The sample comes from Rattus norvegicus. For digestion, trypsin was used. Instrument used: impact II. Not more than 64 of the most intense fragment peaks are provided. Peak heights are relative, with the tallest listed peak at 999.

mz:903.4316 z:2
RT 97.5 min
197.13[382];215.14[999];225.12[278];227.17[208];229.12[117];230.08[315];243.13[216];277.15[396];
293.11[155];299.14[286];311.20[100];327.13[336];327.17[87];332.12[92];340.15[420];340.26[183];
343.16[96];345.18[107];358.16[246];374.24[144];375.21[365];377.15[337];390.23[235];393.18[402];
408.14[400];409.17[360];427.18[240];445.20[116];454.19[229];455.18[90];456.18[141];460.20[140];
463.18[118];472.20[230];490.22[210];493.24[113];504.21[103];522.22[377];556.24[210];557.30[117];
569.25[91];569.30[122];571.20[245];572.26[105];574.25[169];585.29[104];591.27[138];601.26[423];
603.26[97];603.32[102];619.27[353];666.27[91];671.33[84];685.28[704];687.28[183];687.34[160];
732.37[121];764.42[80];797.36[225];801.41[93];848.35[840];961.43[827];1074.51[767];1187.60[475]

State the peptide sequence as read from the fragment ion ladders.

The neutral mass calculated from the precursor m/z 903.4316 and charge 2+ is 1804.849 Da.

y ladder (C-terminus first), start = water + proton (19.018):
y? 393.18: +374.16 = an unresolved gap
y? 522.22: +129.04 = E
y? 685.28: +163.06 = Y
y? 848.35: +163.07 = Y
y? 961.43: +113.08 = L/I
y? 1074.51: +113.08 = L/I
y? 1187.60: +113.09 = L/I
The gap from the last y ion to the whole peptide (MH+) is 618.26, which corresponds to an unresolved gap

b series | from N-terminus | start H+ (1.007):
b2 243.13: +242.12 = a gap that fits E + L/I, or K + N (order open)
b3 358.16: +115.03 = D
b4 472.20: +114.04 = N
b5 619.27: +147.07 = F
b6 732.37: +113.10 = L/I

Result: <242.12>DNFLLLYYE<374.16>, incomplete where a mass is shown. Each L may be isoleucine.

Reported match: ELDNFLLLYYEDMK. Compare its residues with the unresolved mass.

- EL: calculated 242.127, observed 242.12
- DMK: calculated 374.162, observed 374.16
Whole peptide: calculated 1804.859 Da, measured 1804.849.

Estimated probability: 99%
Fragment ions:
393.18  y3
522.22  y4
685.28  y5
848.35  y6
961.43  y7
1074.51  y8
1187.60  y9
243.13  b2
358.16  b3
472.20  b4
619.27  b5
732.37  b6
504.21  y4-H2O
585.29  y9-H2O++
225.12  b2-H2O
340.15  b3-H2O
454.19  b4-H2O
455.18  b4-NH3
601.26  b5-H2O
215.14  a2
227.17  LL internal
229.12  LD internal
230.08  DN internal
277.15  LY internal
293.11  YE internal
299.14  YY-CO internal
327.13  YY internal
343.16  LDN internal
408.14  YED internal
490.22  LDNF internal